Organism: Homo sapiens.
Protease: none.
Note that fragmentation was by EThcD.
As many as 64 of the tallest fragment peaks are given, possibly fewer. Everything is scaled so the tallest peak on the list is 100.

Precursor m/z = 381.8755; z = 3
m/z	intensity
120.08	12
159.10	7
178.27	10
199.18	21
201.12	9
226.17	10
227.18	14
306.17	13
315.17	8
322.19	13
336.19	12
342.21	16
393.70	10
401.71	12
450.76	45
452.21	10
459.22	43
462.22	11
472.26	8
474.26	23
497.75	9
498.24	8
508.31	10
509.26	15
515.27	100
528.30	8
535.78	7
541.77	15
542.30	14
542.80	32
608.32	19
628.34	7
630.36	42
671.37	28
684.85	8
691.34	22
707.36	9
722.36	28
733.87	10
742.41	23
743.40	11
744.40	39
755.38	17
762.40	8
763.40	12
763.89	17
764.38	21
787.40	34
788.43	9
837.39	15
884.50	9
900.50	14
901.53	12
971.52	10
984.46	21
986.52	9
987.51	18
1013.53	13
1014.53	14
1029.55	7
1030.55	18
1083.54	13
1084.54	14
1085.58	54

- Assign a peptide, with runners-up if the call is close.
  IIDDRNREL [0.99]

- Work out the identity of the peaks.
  - 515.27: z4
- 450.76: c7²⁺
- 459.22: y7²⁺
- 630.36: c5
- 744.40: c6
- 787.40: z6+H
- 671.37: z5
- 474.26: c4
- 199.18: a2
- 900.50: c7
- 227.18: b2
- 401.71: y6²⁺
- 336.19: z5²⁺
- 743.40: c6-H
- 393.70: z6²⁺
- 497.75: b8-H2O²⁺
- 498.24: b8-NH3²⁺
- 1029.55: c8

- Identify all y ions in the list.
  y6 and y7.

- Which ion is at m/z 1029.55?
  mz=1029.55; ion=c8; description=the first 8 residues (IIDDRNRE), charge 1+